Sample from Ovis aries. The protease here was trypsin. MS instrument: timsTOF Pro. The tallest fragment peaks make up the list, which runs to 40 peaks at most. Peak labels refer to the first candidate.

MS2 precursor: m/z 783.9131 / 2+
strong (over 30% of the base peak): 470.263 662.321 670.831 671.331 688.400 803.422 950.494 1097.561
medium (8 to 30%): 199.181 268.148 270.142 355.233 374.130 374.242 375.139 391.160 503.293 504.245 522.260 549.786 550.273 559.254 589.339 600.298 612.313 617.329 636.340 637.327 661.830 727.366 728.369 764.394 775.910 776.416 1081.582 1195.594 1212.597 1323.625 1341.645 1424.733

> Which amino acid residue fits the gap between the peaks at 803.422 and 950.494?
gap=147.072; residue=phenylalanine (F); residue mass=147.068

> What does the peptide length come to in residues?
13 residues.

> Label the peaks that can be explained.
803.422 (y7+), 950.494 (y8+), 1097.561 (y9+), 1212.597 (y10+), 670.831 (y11++), 727.366 (y12++), 355.233 (b3+), 470.263 (b4+), 617.329 (b5+), 764.394 (b6+), 1195.594 (y10-NH3+), 1323.625 (y11-NH3+), 661.830 (y11-H2O++), 662.321 (y11-NH3++), 600.298 (b5-NH3+), 199.181 (a2+), 391.160 (int. QDF), 504.245 (int. LQDF), 671.331 (y11++ isotope)

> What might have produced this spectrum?
LLQDFFSGKELNR
How sure: high

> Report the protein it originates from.
Uncharacterized protein (JEQ12_017490, A0A836D128), residues 178 to 190.

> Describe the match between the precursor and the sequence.
Computed m/z 783.9174, giving -5.4 ppm error.